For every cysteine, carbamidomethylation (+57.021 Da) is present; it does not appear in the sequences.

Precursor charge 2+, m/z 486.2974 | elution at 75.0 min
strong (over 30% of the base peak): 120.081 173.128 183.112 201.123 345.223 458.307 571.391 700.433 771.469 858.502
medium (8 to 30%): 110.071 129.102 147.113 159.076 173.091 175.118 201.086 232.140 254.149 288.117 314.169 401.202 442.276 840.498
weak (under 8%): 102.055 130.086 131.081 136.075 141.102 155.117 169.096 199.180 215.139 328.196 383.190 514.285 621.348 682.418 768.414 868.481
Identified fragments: 102.06 = E immonium, 131.08 = int. SA-CO, 159.08 = int. SA, 173.09 = int. AE-CO, 173.13 = a2, 175.12 = y1, 183.11 = b2-H2O, 201.09 = int. AE, 201.12 = b2, 232.14 = y2, 254.15 = b3-H2O, 288.12 = int. SAE, 314.17 = int. AEL, 328.20 = y3-NH3, 345.22 = y3, 383.19 = b4-H2O, 401.20 = b4, 458.31 = y4, 514.29 = b5, 571.39 = y5, 682.42 = y6-H2O, 700.43 = y6, 771.47 = y7, 840.50 = y8-H2O, 858.50 = y8
Putative IDs:
- LSAELILGR 99%
Calculated monoisotopic mass: 970.5811 Da
Error: -0.9 ppm
Backbone bonds with an ion: 8 of 8
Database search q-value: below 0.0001
Residues the ladder does not order: none

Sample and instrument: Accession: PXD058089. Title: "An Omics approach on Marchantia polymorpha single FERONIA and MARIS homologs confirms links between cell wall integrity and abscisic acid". Sample from Marchantia polymorpha. Experimental condition: run type: fraction series; material: thallus with rhizoids; pooled conditions: Tak-1, Tak-2, Mpfer-1, Mpmri-1; extract: strong cation exchange fractionation; fraction: SCX fraction 8. Peptides were produced with trypsin as the protease. Peptides were fragmented with HCD and the spectra were recorded on Q Exactive Plus.